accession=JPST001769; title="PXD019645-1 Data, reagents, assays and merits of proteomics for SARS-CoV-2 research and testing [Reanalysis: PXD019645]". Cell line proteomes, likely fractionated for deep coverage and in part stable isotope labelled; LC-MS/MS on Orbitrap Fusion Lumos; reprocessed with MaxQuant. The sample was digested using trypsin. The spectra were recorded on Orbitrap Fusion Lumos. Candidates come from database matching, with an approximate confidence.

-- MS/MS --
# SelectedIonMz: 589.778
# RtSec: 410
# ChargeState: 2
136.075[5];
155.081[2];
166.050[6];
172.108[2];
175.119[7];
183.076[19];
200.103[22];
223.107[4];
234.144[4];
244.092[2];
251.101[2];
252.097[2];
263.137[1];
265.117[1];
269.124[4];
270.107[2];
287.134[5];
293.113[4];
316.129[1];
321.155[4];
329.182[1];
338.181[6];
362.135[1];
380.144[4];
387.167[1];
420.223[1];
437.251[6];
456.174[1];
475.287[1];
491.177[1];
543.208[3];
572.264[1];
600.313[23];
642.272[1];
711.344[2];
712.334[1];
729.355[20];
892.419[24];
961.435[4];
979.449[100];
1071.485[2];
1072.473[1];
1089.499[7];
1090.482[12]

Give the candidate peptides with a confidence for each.
1) AQSYEYVYR (99%)

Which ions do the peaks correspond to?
{"175.119": "y1+", "338.181": "y2+", "437.251": "y3+", "600.313": "y4+", "729.355": "y5+", "892.419": "y6+", "979.449": "y7+", "200.103": "b2+", "287.134": "b3+", "321.155": "y2-NH3+", "420.223": "y3-NH3+", "711.344": "y5-H2O+", "712.334": "y5-NH3+", "961.435": "y7-H2O+", "1089.499": "y8-H2O+", "1090.482": "y8-NH3+", "183.076": "b2-NH3+", "269.124": "b3-H2O+", "270.107": "b3-NH3+", "172.108": "a2+", "223.107": "int(SY-CO)", "251.101": "int(SY)", "263.137": "int(YV)", "265.117": "int(YE-CO)", "293.113": "int(YE)", "362.135": "int(SYE-H2O)", "380.144": "int(SYE)", "456.174": "int(YEY)", "543.208": "int(SYEY)", "136.075": "immonium Y"}

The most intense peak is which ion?
At m/z 979.449 the ion is y7+, which denotes the last 7 residues (SYEYVYR), charge 1+.

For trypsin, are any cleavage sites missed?
No missed cleavages.

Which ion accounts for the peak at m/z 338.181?
m/z 338.181 is identified as y2+, representing the last 2 residues (YR), charge 1+.